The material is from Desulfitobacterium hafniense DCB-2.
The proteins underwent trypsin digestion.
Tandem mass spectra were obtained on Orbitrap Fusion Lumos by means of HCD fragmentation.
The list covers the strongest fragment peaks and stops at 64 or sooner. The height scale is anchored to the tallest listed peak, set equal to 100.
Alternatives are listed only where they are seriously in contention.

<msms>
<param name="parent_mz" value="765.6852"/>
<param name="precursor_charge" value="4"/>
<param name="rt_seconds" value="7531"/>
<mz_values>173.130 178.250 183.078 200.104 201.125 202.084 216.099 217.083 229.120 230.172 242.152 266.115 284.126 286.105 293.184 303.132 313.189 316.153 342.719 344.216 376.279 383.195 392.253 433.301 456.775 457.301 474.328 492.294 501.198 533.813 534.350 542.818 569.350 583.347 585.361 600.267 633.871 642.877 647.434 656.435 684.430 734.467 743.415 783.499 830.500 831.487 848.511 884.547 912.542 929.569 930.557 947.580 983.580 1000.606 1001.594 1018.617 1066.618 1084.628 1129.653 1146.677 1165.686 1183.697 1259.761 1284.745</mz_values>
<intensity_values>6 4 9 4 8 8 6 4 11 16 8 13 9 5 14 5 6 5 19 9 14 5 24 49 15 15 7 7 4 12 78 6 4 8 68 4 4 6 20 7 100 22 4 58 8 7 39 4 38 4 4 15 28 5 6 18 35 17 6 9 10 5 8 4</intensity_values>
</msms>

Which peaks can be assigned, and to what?
y1+ at 376.28, y2+ at 433.30, y3+ at 534.35, y4+ at 647.43, y5+ at 734.47, y6+ at 848.51, y7+ at 947.58, y8+ at 1018.62, y9+ at 1146.68, y10+ at 1259.76, b1+ at 344.22, b2+ at 457.30, b3+ at 585.36, b4+ at 684.43, b5+ at 783.50, b6+ at 912.54, b7+ at 983.58, b8+ at 1084.63, b9+ at 1183.70, b10+ at 1284.75, y6-H2O+ at 830.50, y6-NH3+ at 831.49, y7-H2O+ at 929.57, y7-NH3+ at 930.56, y8-H2O+ at 1000.61, y8-NH3+ at 1001.59, y9-NH3+ at 1129.65, b8-H2O+ at 1066.62, b9-H2O+ at 1165.69, a4+ at 656.44, a6+ at 884.55, int TV-CO at 173.13, int QA at 200.10, int TV at 201.13, int NS at 202.08, int TN at 216.10, int SE at 217.08, int VE at 229.12, int IQ at 242.15, int TNS at 303.13, int LQA at 313.19, int SEV at 316.15, tag ion at 230.17

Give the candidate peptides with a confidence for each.
(tmt)-NIQVVEATVTNSSEVLQAVNSLTGK(tmt) (near certain)

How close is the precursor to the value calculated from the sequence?
The computed m/z is 765.6802; the error is therefore +6.6 ppm.

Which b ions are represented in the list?
b1, b2, b3, b4, b5, b6, b7, b8, b9 and b10.

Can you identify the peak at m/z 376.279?
The peak at m/z 376.279 belongs to y1+, i.e. the last residue (K), charge 1+.

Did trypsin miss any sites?
The peptide contains none.